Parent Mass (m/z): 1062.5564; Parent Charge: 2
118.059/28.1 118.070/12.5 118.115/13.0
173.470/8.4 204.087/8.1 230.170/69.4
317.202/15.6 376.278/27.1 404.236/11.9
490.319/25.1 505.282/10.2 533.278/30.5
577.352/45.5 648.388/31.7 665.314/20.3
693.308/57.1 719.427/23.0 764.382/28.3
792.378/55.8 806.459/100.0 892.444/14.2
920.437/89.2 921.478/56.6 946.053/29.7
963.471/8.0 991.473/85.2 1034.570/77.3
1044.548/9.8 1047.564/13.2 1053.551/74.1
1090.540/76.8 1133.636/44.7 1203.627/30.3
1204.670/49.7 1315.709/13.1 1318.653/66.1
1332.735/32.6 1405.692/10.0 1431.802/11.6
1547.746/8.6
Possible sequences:
#1 [TMT6plex]-SSEC[Carbamidomethyl]VQAVLDSAASNK[TMT6plex] [99%]
Backbone bonds with an ion: 15 of 15
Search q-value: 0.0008
Taxon: Chlamydomonas reinhardtii
Residues whose order the peaks leave open: none
Matched peaks:
mz,ion
230.170,cleaved tag
317.202,b1
376.278,y1
404.236,b2
490.319,y2
505.282,a3
533.278,b3
577.352,y3
648.388,y4
665.314,a4
693.308,b4
719.427,y5
764.382,a5
792.378,b5
806.459,y6
892.444,a6
920.437,b6
921.478,y7
991.473,b7
1034.570,y8
1053.551,precursor-H2O^2
1090.540,b8
1133.636,y9
1203.627,b9
1204.670,y10
1315.709,y11-NH3
1318.653,b10
1332.735,y11
1405.692,b11
1431.802,y12
1547.746,b13

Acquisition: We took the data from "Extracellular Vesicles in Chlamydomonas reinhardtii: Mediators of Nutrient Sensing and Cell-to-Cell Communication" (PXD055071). In terms of species, the sample is from Chlamydomonas reinhardtii. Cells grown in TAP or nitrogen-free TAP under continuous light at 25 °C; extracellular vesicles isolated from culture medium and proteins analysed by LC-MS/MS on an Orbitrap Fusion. For digestion, trypsin was used. MS instrument: Orbitrap Fusion | fragmentation: HCD.